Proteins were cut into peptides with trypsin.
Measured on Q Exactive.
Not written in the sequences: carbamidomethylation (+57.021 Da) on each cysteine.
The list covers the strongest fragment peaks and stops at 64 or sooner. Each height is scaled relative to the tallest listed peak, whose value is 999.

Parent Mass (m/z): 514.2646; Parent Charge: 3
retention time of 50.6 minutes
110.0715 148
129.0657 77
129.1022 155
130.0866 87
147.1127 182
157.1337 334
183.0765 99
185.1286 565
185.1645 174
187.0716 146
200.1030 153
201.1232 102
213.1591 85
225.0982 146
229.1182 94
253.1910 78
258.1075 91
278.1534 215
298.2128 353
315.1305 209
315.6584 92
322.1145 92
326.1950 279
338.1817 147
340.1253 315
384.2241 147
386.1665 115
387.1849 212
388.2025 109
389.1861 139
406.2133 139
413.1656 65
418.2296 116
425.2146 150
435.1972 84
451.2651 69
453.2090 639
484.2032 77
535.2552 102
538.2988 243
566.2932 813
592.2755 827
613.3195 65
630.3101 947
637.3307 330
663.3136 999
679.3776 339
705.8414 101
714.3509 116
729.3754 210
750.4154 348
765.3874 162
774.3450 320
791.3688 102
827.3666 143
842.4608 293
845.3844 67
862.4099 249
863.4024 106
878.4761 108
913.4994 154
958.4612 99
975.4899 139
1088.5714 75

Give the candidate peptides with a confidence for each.
IDSHLIAQAGEQMK
Probability correct: 99%

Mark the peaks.
110.0715 (immonium H) | 129.0657 (int(AG)) | 129.1022 (y1-H2O) | 130.0866 (y1-NH3) | 147.1127 (y1) | 157.1337 (int(IA-CO)) | 185.1286 (int(IA)) | 187.0716 (int(GE)) | 200.1030 (int(AQ)) | 201.1232 (a2) | 225.0982 (int(SH)) | 229.1182 (b2) | 258.1075 (int(EQ)) | 278.1534 (y2) | 298.2128 (int(LIA)) | 315.1305 (int(GEQ)) | 322.1145 (int(DSH-H2O)) | 338.1817 (int(SHL)) | 340.1253 (int(DSH)) | 384.2241 (int(IAQA)) | 386.1665 (int(QAGE)) | 387.1849 (y7-H2O^2+) | 388.2025 (y3-H2O) | 389.1861 (y3-NH3) | 406.2133 (y3) | 425.2146 (a4) | 435.1972 (b4-H2O) | 451.2651 (int(SHLI)) | 453.2090 (b4) | 535.2552 (y4) | 538.2988 (a5) | 566.2932 (b5) | 592.2755 (y5) | 613.3195 (y11^2+) | 663.3136 (y6) | 679.3776 (b6) | 705.8414 (y13-NH3^2+) | 714.3509 (y13^2+) | 750.4154 (b7) | 774.3450 (y7-NH3) | 791.3688 (y7) | 845.3844 (y8-NH3) | 862.4099 (y8) | 878.4761 (b8) | 958.4612 (y9-NH3) | 975.4899 (y9) | 1088.5714 (y10)

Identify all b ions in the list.
b2, b4, b5, b6, b7 and b8.

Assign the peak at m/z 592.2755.
m/z: 592.2755 | Ion: y5 | Description: the last 5 residues (GEQMK), charge 1+

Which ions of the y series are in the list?
y1, y2, y3, y4, y5, y6, y7, y8, y9, y10, y11 and y13.

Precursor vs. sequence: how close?
theoretical_mz=514.2645; error=+0.3 ppm.